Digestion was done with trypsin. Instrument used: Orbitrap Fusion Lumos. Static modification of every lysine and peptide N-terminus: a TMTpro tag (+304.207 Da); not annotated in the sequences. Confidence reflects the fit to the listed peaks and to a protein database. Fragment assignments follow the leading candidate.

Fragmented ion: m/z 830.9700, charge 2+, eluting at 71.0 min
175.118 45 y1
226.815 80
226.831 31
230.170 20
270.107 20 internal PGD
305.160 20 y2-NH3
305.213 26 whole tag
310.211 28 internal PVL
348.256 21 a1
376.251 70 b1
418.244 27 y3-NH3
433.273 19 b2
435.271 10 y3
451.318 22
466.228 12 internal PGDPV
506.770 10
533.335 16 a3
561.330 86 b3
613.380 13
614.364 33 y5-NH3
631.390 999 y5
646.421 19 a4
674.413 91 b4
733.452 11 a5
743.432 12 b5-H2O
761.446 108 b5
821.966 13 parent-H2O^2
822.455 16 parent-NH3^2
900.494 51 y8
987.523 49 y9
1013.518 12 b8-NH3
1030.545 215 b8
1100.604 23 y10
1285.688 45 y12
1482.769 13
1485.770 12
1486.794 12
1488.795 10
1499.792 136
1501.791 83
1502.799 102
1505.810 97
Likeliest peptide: AGQLSPGDPVLFR [very strong, 99%]
PTMs: only the fixed ones | Formula: C69[13C]7H122N18[15N]2O21 | Calculated monoisotopic mass: 1659.9269 Da | Intensity explained: 77% | Cleavages seen: 8 of 12 | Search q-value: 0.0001 | Neutral mass: 1659.925 Da | Residues whose order the peaks leave open: P6-D8, P9-V10, L11-F12